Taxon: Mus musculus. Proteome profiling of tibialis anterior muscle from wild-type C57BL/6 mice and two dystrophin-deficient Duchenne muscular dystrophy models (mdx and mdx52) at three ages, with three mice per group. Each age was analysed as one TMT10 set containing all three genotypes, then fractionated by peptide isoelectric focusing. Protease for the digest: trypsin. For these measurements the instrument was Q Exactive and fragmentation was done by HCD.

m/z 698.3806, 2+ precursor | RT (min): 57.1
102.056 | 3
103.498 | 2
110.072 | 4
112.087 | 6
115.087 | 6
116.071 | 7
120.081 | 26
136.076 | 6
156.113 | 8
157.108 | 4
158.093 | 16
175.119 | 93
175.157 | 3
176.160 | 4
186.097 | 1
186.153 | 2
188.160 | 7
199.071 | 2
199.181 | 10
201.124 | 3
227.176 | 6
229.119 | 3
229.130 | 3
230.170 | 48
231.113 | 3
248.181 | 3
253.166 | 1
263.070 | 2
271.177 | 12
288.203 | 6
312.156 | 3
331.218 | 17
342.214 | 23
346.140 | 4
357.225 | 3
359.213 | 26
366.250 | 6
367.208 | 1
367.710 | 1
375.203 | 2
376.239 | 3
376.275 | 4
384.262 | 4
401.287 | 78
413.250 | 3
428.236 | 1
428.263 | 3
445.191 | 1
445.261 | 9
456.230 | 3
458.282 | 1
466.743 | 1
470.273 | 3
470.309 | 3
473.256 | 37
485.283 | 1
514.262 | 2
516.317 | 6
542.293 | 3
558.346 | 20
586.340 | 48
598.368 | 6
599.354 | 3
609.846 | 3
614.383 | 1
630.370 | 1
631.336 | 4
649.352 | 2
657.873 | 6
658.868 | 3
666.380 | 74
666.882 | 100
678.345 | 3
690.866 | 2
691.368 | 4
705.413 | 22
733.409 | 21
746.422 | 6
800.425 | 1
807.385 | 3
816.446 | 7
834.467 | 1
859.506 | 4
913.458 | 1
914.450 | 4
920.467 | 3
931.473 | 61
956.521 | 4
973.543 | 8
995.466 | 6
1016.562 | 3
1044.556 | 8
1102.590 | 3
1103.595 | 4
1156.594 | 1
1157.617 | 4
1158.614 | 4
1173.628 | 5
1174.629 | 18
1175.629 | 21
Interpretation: [+229.1629]-ENLFM[+15.9949]DLLR [0.99]
Modifications: a TMT 6/10/11-plex tag on the N-terminus and oxidation on M5 | Formula: C59[13C]4H103N14[15N]O18S | Monoisotopic mass: 1394.7431 Da | Error: +2.6 ppm | Share of listed intensity explained: 76% | Cleavages seen: 8 of 8 | Protein match: MKIAA0225 protein (Nup205, Q6ZQG1) | Residues: 919-927 | Organism: Mus musculus
Fragment annotation: 175.119 -> y1 +R; 288.203 -> y2 +L; 401.287 -> y3 +L; 516.317 -> y4 +D; 359.213 -> b1 +[+229.1629]-E; 473.256 -> b2 +N; 586.340 -> b3 +L; 733.409 -> b4 +F; 995.466 -> b6 +M[+15.9949]D; 157.108 -> y1-H2O; 158.093 -> y1-NH3; 271.177 -> y2-NH3; 384.262 -> y3-NH3; 599.354 -> y5-CH4SO; 746.422 -> y6-CH4SO; 859.506 -> y7-CH4SO; 973.543 -> y8-CH4SO; 456.230 -> b2-NH3; 816.446 -> b5-CH4SO; 931.473 -> b6-CH4SO; 1044.556 -> b7-CH4SO; 331.218 -> a1; 445.261 -> a2; 558.346 -> a3; 705.413 -> a4; 666.380 -> precursor-CH4SO++; 199.181 -> internal-LL-CO; 201.124 -> internal-DL-CO; 227.176 -> internal-LL; 229.119 -> internal-DL; 263.070 -> internal-M[+15.9949]D; 375.203 -> internal-NLF; 102.056 -> E immonium; 112.087 -> R-NH3 immonium; 120.081 -> F immonium; 230.170 -> tag ion; 666.882 -> precursor-CH4SO++ isotope